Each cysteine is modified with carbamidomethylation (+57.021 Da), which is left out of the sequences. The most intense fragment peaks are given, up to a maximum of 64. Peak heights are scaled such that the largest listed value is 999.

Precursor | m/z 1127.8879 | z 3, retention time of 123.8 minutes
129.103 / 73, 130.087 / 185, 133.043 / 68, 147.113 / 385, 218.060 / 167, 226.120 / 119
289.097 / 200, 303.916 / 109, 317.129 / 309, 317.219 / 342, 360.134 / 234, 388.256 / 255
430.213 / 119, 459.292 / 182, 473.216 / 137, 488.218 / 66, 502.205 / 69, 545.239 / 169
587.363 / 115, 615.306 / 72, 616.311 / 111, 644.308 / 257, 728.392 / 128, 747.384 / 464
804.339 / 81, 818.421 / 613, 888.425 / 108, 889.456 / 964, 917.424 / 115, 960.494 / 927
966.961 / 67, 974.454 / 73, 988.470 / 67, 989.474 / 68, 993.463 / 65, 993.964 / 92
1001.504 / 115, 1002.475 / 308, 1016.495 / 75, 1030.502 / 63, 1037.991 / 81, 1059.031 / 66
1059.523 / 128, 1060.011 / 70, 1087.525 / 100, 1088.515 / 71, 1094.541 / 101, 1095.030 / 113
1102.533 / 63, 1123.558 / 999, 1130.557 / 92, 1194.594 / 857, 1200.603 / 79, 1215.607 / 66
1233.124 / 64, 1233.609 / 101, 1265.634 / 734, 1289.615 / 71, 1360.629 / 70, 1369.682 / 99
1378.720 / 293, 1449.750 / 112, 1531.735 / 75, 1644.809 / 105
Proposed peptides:
1. GCVLDVCLGGGSKDILCQALAAYAAACQAAGIK (confidence 0.99)
Formula: C142H237N41O46S4
Calculated monoisotopic mass: 3380.6349 Da
Precursor error: +2.1 ppm
Explained intensity: 82%
Bond coverage: 23 of 32
From protein: Mucin-2 (Fcgbp, E9Q9C6)
Position in protein: 1484-1516
Measured neutral mass: 3380.642 Da
Residues the ladder does not order: G1-C2, G10-I15, C17-Q18, C27-Q28, G31-I32
Fragment annotation:
129.103 / 73 (y1-H2O), 130.087 / 185 (y1-NH3), 133.043 / 68 (imm(C(cam))), 147.113 / 385 (y1), 218.060 / 167 (b2), 226.120 / 119 (?)
289.097 / 200 (int CQ), 303.916 / 109 (?), 317.129 / 309 (b3), 317.219 / 342 (y3), 360.134 / 234 (int CQA), 388.256 / 255 (y4)
430.213 / 119 (b4), 459.292 / 182 (y5), 473.216 / 137 (int LCQA), 488.218 / 66 (int CVLD), 502.205 / 69 (?), 545.239 / 169 (b5)
587.363 / 115 (?), 615.306 / 72 (?), 616.311 / 111 (a6), 644.308 / 257 (b6), 728.392 / 128 (?), 747.384 / 464 (y7)
804.339 / 81 (b7), 818.421 / 613 (y8), 888.425 / 108 (?), 889.456 / 964 (y9), 917.424 / 115 (b8), 960.494 / 927 (y10)
966.961 / 67 (b18 2+), 974.454 / 73 (b9), 988.470 / 67 (?), 989.474 / 68 (?), 993.463 / 65 (b19-H2O 2+), 993.964 / 92 (b19-NH3 2+)
1001.504 / 115 (?), 1002.475 / 308 (b19 2+), 1016.495 / 75 (?), 1030.502 / 63 (?), 1037.991 / 81 (?), 1059.031 / 66 (?)
1059.523 / 128 (?), 1060.011 / 70 (?), 1087.525 / 100 (?), 1088.515 / 71 (?), 1094.541 / 101 (b21 2+), 1095.030 / 113 (?)
1102.533 / 63 (?), 1123.558 / 999 (y11), 1130.557 / 92 (?), 1194.594 / 857 (y12), 1200.603 / 79 (?), 1215.607 / 66 (?)
1233.124 / 64 (y25 2+), 1233.609 / 101 (?), 1265.634 / 734 (y13), 1289.615 / 71 (?), 1360.629 / 70 (?), 1369.682 / 99 (y27 2+)
1378.720 / 293 (y14), 1449.750 / 112 (y15), 1531.735 / 75 (b15), 1644.809 / 105 (b16)

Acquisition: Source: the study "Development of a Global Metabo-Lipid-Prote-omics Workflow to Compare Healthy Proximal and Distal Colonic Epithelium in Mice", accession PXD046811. Material from Mus musculus was analysed. The sample: genotype: wild type; health: healthy. Proteins were cut into peptides with trypsin. Peptides were fragmented with HCD and the spectra were recorded on Q Exactive HF-X.